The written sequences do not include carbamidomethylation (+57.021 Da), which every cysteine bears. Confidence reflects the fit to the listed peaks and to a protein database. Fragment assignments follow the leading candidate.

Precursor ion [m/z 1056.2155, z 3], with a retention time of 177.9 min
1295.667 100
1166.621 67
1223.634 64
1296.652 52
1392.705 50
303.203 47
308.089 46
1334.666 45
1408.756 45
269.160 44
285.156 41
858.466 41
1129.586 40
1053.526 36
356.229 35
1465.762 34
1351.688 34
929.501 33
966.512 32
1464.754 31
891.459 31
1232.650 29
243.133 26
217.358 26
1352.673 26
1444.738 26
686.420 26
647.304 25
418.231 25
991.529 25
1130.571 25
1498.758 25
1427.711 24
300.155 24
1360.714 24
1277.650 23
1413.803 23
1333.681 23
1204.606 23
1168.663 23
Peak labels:
- 686.420: y6
- 858.466: y8
- 929.501: y9
- 1129.586: y11
Shortlist: {"QAAIISAEGDSQAALLIANSLAEAGDGLVELR": 0.60}
Precursor neutral mass: 3165.625 Da

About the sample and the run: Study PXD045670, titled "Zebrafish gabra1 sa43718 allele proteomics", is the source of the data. The sample derives from Danio rerio. Protease used: trypsin. Recorded on Q Exactive.